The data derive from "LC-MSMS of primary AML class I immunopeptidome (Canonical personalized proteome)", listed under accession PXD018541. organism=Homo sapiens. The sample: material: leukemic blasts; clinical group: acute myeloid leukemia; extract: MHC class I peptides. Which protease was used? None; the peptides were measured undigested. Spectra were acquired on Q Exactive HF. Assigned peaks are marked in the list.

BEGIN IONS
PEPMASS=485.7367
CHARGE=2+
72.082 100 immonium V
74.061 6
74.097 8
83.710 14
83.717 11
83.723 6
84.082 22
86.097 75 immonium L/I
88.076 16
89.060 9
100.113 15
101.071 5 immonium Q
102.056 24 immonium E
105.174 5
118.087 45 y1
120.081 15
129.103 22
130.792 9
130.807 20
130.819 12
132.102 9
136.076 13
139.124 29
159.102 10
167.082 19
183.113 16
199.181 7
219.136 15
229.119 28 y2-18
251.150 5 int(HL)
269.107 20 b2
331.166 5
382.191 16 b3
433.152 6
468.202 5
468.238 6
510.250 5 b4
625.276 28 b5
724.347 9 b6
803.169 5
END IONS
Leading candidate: MHLQDVEV (prob. 0.99)
Mods: none; Precursor error: -0.1 ppm; Explained intensity: 52%; Backbone bonds with an ion: 6 of 7; Species: Homo sapiens; Precursor neutral mass: 969.459 Da; Order taken from the database: M1-H2